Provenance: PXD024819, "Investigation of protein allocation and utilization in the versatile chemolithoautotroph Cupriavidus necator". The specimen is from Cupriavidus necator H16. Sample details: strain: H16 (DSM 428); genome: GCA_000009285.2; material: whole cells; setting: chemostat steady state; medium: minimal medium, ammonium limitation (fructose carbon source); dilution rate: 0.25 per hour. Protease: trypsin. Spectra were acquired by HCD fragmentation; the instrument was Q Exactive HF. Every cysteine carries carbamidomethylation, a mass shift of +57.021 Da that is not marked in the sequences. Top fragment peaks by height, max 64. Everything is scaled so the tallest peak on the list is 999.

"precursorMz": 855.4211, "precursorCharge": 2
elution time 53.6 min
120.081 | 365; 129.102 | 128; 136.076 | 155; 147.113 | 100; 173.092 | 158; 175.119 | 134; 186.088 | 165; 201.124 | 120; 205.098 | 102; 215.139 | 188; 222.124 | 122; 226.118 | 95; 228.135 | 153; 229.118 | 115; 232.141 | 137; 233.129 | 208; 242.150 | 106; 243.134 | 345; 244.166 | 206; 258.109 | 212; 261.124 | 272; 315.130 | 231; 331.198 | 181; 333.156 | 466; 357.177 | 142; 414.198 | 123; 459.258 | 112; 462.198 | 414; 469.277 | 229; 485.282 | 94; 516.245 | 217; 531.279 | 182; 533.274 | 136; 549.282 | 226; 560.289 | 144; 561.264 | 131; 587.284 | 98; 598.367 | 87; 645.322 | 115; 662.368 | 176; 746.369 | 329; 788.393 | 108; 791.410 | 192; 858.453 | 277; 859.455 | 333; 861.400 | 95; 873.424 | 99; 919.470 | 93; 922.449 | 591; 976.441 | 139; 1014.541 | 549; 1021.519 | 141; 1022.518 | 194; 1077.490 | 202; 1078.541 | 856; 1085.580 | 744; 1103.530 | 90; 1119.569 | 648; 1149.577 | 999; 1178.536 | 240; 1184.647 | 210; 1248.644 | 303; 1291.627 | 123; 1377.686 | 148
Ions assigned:
mz,ion
120.081,imm F
175.119,y1
205.098,b2
228.135,int(VAG)
232.141,y2
315.130,int(GQE)
333.156,b3
357.177,int(QEV)
414.198,int(GQEV)
462.198,b4
485.282,y5-CH4SO
533.274,a5
549.282,y5
561.264,b5
598.367,y6-CH4SO
662.368,y6
788.393,b8
791.410,y7
858.453,y8-CH4SO
922.449,y8
1014.541,y10-CH4SO
1021.519,y9
1078.541,y10
1085.580,y11-CH4SO
1149.577,y11
1184.647,y12-CH4SO
1248.644,y12
1377.686,y13
Top candidate: FGQEVAGVMELGM(+15.99)LGR
Conf.: near certain
Could also be: n/a
Modifications: oxidation on M13
Chemical formula: C73H120N20O23S2
Mass error: -0.0 ppm
Cleavages seen: 12 of 15
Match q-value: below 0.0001
Taxon: Cupriavidus necator
Neutral mass: 1708.828 Da
Residues whose order the peaks leave open: F1-G2, G12-L14
Apparently also in the isolation window: IELSSSQQTEINLPYITADASGPK, charge 3, m/z 854.77; its peaks: y1 147.113, b2 243.134, y2 244.166, y5 459.258, y7 645.322, y8 746.369, y9 859.455, y10 1022.518, b10 1103.530, y11 1119.569